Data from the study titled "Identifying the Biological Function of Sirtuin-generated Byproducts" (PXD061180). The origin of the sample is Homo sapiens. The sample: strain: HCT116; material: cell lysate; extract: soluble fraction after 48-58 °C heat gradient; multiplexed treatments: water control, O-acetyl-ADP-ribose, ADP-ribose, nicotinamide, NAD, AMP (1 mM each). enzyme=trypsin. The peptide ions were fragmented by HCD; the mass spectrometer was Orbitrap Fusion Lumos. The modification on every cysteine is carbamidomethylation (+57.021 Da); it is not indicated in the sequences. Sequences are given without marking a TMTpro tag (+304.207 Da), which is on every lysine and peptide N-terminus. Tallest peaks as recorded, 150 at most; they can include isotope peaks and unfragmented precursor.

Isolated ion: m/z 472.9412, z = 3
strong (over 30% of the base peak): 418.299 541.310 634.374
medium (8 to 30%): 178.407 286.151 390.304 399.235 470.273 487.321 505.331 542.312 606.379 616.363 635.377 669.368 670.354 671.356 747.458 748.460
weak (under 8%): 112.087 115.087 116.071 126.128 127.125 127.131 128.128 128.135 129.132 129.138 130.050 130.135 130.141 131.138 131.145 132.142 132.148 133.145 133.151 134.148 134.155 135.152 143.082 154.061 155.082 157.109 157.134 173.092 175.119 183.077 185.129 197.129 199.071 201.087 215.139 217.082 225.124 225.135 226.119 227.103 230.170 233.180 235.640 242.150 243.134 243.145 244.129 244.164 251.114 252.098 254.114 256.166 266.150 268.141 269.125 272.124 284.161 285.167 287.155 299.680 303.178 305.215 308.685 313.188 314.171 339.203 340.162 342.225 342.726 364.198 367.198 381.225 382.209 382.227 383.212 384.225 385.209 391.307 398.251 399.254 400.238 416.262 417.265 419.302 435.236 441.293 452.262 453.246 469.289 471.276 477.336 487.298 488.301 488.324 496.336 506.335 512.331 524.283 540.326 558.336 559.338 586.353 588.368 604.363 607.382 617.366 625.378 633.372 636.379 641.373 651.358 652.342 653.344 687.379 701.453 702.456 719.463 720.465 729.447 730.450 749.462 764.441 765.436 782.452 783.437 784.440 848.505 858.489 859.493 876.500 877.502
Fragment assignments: none made
Best candidate: none found